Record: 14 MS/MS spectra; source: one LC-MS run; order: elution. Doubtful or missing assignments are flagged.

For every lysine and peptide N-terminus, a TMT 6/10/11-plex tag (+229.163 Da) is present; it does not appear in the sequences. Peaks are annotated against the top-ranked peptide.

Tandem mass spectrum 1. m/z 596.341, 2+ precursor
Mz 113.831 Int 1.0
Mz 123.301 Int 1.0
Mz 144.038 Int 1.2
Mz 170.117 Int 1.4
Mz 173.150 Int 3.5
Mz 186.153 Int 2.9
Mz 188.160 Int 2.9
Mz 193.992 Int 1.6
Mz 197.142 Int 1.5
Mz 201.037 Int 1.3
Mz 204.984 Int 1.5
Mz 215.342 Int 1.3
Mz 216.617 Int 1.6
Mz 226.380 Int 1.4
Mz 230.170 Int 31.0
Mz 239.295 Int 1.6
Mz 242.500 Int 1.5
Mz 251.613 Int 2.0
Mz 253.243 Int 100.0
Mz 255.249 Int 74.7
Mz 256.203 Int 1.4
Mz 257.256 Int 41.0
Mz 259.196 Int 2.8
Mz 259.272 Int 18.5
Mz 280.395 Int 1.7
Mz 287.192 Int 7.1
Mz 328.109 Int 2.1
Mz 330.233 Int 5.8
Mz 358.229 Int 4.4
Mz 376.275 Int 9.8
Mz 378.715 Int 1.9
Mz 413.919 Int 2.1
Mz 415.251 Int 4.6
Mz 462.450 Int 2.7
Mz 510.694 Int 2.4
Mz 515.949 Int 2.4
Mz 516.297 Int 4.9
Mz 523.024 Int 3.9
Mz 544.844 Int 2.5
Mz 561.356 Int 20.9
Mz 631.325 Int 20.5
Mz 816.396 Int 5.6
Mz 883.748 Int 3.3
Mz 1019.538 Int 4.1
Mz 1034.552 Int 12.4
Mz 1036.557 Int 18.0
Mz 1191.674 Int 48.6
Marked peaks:
ion	m/z
y1	376.275
y3	561.356
b1	287.192
b2	358.229
b3	415.251
b4	516.297
b5	631.325
a1	259.196
a2	330.233
p	1191.674
whole tag	230.170
Best candidate: GAGTDGQK - leaning, 75%; none of these - doubtful, 25%

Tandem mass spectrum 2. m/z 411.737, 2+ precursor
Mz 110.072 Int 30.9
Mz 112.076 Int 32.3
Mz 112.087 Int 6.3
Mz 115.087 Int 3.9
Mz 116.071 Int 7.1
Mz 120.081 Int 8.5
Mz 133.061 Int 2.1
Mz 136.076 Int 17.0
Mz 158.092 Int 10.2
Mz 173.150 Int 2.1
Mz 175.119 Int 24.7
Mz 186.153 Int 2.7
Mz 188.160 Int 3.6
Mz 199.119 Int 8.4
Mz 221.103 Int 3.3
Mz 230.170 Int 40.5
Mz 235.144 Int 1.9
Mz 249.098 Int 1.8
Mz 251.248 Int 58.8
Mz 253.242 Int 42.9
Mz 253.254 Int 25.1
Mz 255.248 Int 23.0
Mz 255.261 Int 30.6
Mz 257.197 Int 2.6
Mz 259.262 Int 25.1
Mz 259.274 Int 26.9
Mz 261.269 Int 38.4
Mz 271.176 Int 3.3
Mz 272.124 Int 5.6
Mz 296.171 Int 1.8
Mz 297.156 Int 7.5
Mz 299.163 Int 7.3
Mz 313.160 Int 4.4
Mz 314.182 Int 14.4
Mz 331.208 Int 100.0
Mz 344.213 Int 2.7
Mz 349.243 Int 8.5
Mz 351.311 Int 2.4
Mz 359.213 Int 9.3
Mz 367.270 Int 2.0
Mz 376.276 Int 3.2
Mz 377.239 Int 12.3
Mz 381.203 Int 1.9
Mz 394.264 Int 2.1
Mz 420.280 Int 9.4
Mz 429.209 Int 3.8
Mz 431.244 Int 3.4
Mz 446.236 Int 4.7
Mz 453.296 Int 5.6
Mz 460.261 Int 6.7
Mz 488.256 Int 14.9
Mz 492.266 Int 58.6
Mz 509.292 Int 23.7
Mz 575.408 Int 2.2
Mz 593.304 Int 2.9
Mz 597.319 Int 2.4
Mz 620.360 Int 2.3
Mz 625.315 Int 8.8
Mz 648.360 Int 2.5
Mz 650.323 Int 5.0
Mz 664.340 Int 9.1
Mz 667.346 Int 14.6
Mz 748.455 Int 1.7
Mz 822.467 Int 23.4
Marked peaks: nothing assigned
Best candidate: unidentified

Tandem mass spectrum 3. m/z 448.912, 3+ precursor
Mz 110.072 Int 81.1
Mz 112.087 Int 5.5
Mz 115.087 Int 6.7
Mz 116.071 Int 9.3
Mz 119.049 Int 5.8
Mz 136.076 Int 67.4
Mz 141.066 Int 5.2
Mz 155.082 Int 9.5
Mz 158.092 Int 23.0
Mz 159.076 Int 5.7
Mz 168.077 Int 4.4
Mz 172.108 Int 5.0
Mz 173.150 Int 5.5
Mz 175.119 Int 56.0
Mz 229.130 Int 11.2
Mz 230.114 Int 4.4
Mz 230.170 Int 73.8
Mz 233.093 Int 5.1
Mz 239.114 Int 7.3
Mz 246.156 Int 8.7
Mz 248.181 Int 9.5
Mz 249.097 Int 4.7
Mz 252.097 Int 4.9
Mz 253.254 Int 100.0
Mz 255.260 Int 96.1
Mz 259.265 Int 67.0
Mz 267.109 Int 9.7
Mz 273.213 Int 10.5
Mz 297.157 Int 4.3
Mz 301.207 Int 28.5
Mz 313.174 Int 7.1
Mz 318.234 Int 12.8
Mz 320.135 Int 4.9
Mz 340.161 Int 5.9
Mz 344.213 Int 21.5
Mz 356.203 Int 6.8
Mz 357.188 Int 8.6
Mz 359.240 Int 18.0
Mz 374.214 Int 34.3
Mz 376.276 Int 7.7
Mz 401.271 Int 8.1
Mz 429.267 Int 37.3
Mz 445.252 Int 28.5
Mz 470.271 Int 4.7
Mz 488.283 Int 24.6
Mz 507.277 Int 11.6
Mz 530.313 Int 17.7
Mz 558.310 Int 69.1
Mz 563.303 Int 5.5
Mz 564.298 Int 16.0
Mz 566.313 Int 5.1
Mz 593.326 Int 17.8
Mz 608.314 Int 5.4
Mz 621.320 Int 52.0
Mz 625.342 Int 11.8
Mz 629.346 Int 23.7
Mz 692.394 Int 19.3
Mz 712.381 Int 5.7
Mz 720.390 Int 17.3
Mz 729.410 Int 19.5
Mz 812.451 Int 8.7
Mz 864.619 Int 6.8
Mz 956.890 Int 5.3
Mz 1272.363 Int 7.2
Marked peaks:
ion	m/z
y1	175.119
y3	359.240
y4	488.283
y5	625.342
y5²⁺	313.174
b1	344.213
b2	507.277
b3	564.298
b4	621.320
b5	720.390
y1-NH3	158.092
y4-H2O	470.271
y5-NH3	608.314
a4	593.326
a5	692.394
Imm-H	110.072
Imm-R-NH3	112.087
Imm-Y	136.076
whole tag	230.170
Best candidate: NYGGVHEAIR - confident, 98%

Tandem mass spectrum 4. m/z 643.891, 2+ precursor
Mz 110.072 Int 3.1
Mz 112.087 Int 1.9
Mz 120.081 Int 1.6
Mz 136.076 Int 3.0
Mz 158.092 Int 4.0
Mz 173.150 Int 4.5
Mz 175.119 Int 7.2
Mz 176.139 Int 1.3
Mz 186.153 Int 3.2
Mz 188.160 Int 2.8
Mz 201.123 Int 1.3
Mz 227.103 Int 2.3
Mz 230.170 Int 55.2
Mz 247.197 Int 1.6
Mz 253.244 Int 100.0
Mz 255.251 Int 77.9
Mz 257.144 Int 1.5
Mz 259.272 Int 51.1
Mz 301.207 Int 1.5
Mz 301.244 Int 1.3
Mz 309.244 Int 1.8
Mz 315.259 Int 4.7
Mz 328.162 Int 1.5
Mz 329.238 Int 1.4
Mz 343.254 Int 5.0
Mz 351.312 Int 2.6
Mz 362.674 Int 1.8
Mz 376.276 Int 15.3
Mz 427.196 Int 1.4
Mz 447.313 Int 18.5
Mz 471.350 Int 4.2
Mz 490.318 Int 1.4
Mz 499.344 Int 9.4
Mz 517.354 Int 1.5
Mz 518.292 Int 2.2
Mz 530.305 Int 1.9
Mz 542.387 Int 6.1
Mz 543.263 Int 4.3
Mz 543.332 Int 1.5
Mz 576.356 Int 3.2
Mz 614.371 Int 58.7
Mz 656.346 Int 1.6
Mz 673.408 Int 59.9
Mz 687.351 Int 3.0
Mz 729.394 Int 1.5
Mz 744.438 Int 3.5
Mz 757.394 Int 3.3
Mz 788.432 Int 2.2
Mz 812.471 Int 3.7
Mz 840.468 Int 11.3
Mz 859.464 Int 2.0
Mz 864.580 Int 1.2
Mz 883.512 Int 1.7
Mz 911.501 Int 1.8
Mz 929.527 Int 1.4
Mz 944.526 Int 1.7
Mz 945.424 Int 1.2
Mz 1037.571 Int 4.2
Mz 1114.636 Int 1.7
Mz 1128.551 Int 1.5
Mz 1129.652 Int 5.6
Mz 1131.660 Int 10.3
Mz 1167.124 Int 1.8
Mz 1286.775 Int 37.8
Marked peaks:
ion	m/z
y1	376.276
y2	447.313
y3	576.356
y4	673.408
y6	944.526
b1	343.254
b5	840.468
a1	315.259
p	1286.775
Imm-R-NH3	112.087
whole tag	230.170
Best candidate: LDRPEAK - tentative, 60%; none of these - tentative, 40%

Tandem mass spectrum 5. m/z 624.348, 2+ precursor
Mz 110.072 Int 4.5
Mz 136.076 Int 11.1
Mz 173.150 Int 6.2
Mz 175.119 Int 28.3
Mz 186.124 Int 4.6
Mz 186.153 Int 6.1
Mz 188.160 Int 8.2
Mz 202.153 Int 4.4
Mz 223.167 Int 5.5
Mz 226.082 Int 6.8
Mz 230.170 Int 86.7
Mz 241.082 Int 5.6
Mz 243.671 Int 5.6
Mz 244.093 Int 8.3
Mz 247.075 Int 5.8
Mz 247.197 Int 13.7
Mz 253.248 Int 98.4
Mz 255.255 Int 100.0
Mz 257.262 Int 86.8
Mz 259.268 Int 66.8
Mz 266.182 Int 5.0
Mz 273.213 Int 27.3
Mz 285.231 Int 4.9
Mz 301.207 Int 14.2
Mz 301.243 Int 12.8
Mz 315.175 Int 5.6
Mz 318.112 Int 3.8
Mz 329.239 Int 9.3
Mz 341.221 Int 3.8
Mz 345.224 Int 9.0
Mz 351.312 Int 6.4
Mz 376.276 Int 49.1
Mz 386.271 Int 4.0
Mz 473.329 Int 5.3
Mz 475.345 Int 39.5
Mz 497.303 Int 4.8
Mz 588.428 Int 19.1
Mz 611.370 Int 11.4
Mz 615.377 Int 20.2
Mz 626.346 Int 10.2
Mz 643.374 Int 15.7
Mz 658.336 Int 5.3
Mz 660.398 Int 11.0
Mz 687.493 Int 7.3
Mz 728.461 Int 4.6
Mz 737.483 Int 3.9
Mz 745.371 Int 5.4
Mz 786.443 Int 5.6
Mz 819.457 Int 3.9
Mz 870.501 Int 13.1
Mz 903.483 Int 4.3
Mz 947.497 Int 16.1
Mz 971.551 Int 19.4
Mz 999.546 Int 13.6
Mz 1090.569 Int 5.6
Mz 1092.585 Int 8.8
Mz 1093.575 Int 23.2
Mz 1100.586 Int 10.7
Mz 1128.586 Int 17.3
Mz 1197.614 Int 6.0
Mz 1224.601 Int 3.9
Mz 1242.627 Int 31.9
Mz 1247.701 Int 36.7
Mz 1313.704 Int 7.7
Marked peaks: nothing assigned
Best candidate: no confident match

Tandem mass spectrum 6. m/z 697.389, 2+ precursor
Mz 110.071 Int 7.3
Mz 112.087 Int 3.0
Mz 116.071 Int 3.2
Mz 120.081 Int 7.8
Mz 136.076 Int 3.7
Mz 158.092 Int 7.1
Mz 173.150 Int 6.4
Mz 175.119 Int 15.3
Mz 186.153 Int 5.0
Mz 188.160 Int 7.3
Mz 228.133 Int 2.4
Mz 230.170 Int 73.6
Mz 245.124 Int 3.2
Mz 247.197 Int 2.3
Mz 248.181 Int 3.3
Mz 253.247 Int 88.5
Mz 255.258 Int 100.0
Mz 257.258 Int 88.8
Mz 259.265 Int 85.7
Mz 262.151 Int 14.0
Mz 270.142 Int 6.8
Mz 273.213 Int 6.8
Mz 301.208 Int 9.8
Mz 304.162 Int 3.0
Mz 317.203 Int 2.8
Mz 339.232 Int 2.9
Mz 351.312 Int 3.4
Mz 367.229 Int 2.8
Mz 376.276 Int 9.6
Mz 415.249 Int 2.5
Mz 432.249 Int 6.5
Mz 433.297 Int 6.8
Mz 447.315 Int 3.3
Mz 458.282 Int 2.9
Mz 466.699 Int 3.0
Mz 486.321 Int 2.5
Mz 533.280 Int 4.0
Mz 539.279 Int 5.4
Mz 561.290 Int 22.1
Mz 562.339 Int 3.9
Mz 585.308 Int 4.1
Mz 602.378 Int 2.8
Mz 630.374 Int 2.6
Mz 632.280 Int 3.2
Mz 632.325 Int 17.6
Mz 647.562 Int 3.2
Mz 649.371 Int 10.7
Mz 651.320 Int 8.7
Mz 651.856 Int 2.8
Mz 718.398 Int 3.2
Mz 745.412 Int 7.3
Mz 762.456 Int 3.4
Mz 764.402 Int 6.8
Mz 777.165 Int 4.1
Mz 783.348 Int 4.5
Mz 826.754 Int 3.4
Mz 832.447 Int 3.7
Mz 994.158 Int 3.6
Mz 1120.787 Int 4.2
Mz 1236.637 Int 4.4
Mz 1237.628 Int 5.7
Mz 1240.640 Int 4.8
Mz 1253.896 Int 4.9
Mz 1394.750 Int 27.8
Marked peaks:
ion	m/z
y1	376.276
y2	433.297
y3	562.339
y4	649.371
y5	762.456
b1	301.208
b2	432.249
b3	561.290
b4	632.325
b5	745.412
b6	832.447
a1	273.213
whole tag	230.170
Best candidate: AMEAISEGK - fairly confident, 90%

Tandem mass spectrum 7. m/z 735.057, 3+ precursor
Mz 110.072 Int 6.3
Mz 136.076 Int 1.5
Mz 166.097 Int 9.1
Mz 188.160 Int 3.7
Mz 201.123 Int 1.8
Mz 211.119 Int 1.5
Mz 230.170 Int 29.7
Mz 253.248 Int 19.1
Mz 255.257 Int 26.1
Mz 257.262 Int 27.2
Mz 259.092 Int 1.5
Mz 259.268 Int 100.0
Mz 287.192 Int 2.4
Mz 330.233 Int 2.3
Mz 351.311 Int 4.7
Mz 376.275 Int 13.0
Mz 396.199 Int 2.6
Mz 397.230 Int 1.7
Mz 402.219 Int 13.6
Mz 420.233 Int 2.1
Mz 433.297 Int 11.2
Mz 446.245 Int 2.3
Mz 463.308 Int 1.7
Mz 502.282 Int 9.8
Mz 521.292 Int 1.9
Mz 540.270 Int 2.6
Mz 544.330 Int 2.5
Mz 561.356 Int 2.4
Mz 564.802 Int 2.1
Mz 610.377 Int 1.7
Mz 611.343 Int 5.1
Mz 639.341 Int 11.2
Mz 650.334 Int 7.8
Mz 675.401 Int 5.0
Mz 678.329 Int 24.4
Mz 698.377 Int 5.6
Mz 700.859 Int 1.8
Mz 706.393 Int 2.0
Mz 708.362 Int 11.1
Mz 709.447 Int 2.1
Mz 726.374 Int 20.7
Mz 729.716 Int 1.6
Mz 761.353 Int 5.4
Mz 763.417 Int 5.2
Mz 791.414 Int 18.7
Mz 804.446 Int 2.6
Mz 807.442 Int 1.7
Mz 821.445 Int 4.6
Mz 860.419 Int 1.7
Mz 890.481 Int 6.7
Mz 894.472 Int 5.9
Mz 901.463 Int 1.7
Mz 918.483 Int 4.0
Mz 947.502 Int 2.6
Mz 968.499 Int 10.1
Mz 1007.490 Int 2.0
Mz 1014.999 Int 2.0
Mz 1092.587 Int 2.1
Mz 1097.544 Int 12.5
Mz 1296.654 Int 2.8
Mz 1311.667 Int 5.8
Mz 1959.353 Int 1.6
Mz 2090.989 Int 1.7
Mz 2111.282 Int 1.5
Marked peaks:
ion	m/z
y1	376.275
y4	706.393
y5	807.442
y6	894.472
b3	502.282
b4	639.341
b5	726.374
b6²⁺	420.233
b7	968.499
b8	1097.544
b5-H2O	708.362
b6-H2O	821.445
b8-H2O²⁺	540.270
a4	611.343
a5	698.377
Imm-H	110.072
whole tag	230.170
Best candidate: SGQHSIEELVSTSNEK - confident, 99%

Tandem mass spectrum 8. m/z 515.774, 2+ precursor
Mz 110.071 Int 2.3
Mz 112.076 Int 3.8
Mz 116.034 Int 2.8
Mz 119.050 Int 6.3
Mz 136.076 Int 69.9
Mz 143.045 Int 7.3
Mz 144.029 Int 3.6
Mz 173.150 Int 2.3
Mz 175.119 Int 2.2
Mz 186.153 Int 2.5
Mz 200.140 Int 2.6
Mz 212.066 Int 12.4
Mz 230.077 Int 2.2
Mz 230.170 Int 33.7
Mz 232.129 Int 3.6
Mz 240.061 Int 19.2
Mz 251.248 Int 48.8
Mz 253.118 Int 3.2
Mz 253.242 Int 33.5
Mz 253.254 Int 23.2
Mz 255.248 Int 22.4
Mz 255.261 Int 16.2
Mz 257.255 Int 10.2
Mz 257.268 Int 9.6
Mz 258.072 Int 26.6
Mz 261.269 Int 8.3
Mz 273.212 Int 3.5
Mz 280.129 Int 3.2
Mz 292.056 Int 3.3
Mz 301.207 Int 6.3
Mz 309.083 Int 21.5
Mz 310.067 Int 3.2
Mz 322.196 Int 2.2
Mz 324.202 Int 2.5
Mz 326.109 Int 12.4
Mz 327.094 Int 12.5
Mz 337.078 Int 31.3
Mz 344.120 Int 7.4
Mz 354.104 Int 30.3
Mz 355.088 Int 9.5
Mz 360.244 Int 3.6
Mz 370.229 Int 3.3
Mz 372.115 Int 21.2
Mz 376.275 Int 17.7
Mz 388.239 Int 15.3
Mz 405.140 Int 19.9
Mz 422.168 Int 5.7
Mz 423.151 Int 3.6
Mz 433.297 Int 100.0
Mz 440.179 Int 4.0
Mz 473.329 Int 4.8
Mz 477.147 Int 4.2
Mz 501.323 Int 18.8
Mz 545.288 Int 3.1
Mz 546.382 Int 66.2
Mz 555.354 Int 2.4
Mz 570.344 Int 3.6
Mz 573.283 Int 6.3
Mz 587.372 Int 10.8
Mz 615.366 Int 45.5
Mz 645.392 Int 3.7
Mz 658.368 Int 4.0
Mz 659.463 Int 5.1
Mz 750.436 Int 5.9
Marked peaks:
ion	m/z
y2	253.118
b1	301.207
b2	388.239
b3	501.323
b4	615.366
b2-H2O	370.229
a1	273.212
a2	360.244
a3	473.329
a4	587.372
Imm-Y	136.076
whole tag	230.170
Best candidate: ASLNYYA - tentative, 40%; none of these - tentative, 60%

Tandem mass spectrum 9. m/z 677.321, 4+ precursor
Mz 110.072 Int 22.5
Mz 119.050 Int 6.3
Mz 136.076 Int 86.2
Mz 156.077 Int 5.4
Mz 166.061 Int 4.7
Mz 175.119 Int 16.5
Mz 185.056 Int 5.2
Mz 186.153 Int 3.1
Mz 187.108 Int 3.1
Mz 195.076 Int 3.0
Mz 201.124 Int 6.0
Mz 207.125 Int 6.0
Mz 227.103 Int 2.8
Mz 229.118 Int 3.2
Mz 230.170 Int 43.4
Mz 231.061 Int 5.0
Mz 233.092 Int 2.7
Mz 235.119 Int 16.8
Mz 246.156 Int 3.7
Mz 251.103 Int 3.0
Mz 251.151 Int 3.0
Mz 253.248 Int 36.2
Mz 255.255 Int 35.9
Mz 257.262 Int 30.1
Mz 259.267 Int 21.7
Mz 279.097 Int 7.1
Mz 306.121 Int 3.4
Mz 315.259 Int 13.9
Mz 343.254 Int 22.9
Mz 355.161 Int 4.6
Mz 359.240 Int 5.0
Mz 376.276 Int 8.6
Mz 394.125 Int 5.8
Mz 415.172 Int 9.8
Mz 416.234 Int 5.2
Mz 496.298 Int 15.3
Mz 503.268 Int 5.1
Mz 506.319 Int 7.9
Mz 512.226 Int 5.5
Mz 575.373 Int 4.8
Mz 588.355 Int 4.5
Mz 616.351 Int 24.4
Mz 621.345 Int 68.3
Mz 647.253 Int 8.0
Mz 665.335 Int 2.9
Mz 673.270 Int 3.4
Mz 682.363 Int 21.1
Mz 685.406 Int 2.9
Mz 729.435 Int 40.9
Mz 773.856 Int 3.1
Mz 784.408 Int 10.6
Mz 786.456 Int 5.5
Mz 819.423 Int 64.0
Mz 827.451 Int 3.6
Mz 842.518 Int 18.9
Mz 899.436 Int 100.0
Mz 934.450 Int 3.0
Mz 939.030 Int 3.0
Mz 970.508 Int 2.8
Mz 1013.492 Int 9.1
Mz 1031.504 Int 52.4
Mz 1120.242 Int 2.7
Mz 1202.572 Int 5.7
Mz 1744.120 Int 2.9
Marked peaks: nothing assigned
Best candidate: none found

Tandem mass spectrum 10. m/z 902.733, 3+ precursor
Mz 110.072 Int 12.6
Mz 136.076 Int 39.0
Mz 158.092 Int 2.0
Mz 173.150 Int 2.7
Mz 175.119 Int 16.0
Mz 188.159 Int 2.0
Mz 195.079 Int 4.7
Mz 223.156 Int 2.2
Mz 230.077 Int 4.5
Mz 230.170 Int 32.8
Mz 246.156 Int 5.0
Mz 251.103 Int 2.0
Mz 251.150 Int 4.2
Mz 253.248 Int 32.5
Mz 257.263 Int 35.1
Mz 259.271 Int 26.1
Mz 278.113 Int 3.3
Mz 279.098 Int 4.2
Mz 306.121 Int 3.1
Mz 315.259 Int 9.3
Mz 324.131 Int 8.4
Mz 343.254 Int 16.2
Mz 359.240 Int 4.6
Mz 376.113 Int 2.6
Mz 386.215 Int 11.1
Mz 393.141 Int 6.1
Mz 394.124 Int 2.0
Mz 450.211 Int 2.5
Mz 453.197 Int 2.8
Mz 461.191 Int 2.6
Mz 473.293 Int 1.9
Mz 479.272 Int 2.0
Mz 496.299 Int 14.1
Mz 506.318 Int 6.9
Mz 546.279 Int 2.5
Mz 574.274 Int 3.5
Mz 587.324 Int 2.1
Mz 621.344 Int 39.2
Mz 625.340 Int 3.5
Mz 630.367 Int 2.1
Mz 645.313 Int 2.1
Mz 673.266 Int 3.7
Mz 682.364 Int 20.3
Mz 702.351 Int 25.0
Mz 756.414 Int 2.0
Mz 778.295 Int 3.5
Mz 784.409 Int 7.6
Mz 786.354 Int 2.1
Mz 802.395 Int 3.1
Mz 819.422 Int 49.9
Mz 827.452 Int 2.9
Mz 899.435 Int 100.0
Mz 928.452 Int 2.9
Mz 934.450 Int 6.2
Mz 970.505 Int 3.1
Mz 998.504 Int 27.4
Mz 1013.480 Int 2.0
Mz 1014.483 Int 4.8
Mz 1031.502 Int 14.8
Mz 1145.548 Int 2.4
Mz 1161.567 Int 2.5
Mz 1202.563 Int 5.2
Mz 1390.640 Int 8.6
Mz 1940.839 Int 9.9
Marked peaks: nothing assigned
Best candidate: unidentified

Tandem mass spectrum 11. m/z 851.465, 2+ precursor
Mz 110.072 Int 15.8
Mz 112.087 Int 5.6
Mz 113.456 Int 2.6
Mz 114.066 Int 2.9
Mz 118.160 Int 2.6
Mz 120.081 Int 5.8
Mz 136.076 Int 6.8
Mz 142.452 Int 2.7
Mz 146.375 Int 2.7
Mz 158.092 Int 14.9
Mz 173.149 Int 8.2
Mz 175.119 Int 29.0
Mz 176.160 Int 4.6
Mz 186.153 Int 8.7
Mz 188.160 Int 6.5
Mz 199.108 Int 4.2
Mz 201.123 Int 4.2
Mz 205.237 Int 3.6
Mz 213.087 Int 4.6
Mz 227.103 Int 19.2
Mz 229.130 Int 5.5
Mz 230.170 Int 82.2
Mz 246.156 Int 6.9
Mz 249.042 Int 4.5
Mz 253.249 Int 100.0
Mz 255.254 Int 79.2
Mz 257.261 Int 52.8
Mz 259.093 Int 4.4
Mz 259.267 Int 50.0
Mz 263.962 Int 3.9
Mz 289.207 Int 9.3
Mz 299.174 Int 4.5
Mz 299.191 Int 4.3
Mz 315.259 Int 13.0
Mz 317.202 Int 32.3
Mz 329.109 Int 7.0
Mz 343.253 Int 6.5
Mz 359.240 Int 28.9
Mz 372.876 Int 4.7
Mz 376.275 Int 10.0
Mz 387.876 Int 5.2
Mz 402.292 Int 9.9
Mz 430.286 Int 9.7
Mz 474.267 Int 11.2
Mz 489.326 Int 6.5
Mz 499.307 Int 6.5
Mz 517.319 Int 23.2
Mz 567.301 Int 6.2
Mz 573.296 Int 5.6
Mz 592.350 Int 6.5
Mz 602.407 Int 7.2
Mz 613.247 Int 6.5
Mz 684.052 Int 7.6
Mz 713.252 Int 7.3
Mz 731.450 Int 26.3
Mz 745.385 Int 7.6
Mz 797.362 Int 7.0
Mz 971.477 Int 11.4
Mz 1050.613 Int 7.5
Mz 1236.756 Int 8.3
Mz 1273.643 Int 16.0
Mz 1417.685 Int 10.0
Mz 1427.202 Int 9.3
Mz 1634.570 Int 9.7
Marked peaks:
ion	m/z
y1	175.119
y2	246.156
y3	359.240
y4	474.267
y7	745.385
y9	971.477
b1	317.202
b2	430.286
b3	517.319
b5	731.450
y1-NH3	158.092
y2-NH3	229.130
b3-H2O	499.307
a1	289.207
a2	402.292
a3	489.326
int(PEVGDD)	613.247
Imm-R-NH3	112.087
whole tag	230.170
Best candidate: SISITPEVGDDIAR - confident, 99%

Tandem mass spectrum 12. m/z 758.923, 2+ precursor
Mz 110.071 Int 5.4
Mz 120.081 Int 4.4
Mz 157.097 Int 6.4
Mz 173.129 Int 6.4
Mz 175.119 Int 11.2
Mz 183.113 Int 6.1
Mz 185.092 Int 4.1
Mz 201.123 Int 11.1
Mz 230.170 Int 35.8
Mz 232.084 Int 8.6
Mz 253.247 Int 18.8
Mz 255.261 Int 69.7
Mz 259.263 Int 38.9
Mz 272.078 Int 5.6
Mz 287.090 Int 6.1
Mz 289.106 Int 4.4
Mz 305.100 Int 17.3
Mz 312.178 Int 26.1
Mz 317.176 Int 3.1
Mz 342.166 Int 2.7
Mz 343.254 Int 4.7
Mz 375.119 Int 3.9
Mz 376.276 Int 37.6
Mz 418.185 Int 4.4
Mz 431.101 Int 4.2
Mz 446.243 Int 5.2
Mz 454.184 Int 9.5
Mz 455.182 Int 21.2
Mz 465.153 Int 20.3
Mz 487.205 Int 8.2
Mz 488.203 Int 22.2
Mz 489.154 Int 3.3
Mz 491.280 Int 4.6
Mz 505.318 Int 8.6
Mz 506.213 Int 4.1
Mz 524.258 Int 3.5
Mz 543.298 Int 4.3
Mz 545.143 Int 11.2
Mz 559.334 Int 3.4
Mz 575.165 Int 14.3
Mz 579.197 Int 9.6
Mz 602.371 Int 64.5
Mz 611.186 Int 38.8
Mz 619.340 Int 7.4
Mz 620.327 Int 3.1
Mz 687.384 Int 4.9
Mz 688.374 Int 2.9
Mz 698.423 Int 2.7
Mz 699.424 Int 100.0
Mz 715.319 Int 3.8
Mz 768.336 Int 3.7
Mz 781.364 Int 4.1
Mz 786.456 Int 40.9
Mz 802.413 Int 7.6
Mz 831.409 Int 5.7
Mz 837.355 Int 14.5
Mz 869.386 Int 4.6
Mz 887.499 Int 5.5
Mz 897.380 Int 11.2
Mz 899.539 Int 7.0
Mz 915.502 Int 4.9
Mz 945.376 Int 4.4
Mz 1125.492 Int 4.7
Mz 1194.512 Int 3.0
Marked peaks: nothing assigned
Best candidate: no confident match

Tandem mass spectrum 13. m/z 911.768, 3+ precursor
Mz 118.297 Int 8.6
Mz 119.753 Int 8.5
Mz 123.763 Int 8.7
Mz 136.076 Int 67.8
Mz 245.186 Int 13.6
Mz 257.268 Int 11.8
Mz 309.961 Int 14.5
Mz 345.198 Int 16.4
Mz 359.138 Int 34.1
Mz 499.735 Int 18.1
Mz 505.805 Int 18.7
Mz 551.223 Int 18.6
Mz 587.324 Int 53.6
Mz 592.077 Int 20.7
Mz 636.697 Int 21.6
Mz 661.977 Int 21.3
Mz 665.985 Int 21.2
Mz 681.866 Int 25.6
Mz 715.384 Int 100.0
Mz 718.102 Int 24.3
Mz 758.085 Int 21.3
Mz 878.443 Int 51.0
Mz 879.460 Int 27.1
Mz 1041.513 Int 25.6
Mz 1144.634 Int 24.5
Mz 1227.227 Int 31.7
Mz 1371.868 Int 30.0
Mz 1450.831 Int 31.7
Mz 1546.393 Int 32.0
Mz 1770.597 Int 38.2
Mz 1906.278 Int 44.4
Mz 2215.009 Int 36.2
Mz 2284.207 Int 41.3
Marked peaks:
ion	m/z
y2	245.186
b1	345.198
b3	587.324
b4	715.384
b5	878.443
b6	1041.513
Imm-Y	136.076
Best candidate: DIEQYYSTQIDEM(ox)PMNIGDLI - tentative, 55%; DIEQYYSTQIDEMPM(ox)NIGDLI - doubtful, 35%
Positional isomers that this scan does not fully resolve.

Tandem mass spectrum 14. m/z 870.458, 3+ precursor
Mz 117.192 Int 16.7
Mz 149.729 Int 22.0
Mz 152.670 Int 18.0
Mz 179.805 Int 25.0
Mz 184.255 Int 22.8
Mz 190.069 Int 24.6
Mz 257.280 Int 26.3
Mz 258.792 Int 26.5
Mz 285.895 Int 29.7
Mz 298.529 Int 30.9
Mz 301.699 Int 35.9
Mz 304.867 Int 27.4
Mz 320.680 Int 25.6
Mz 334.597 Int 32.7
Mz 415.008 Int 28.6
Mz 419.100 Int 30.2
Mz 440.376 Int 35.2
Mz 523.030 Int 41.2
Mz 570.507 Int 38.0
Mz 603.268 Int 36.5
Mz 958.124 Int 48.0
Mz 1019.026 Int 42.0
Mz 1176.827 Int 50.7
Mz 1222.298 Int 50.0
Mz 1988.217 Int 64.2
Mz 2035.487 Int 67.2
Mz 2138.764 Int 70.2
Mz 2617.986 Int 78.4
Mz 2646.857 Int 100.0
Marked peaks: nothing assigned
Best candidate: unknown

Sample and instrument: Derived from Lathyrus oleraceus subsp. oleraceus. The proteins underwent trypsin digestion. Data acquired on Q Exactive.